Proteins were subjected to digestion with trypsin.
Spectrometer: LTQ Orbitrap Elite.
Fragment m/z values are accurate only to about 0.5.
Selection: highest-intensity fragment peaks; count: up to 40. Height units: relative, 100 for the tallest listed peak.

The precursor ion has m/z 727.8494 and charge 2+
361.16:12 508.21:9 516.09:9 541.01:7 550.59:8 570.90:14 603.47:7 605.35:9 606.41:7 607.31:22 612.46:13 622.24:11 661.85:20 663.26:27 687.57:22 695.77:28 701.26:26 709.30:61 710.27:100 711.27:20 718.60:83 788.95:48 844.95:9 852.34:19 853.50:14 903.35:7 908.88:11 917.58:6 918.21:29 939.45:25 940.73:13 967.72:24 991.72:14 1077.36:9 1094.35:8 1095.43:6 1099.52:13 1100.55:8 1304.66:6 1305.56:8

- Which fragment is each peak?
  361.16: y3, 508.21: y4, 516.09: b5, 607.31: y10(2+), 622.24: y5, 718.60: precursor-H2O(2+), 852.34: y7, 939.45: y8, 1077.36: b10-NH3, 1094.35: b10, 1095.43: b10+i, 1099.52: y9, 1100.55: y9+i, 1304.66: b12

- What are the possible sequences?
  {"AGLNC(cam)STENM(ox)PIK(+4)": "99%"}

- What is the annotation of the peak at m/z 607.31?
  m/z 607.31 is identified as y10(2+), representing the last 10 residues (NCSTENMPIK), charge 2+.

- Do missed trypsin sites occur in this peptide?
  Missed sites: 0.

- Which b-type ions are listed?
  b5, b10 and b12.